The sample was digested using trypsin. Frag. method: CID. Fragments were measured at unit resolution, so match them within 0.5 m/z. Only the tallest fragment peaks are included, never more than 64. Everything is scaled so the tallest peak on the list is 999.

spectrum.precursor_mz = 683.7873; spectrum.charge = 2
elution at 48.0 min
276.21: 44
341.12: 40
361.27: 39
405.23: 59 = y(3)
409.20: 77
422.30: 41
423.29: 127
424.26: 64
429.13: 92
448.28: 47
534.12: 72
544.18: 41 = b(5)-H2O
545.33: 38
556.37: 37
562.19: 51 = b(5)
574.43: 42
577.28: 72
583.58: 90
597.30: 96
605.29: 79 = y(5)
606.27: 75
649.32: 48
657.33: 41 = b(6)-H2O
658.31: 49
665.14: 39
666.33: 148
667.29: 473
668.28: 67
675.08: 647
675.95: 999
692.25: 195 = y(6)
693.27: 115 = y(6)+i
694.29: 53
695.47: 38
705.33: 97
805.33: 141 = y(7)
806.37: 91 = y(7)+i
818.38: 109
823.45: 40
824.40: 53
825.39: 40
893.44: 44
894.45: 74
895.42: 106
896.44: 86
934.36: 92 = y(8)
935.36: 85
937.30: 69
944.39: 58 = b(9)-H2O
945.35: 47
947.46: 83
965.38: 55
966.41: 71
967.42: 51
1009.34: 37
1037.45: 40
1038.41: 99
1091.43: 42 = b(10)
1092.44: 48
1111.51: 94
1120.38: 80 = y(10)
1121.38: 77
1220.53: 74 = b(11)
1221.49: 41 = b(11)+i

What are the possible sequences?
MDGEELSAEEEK, 99%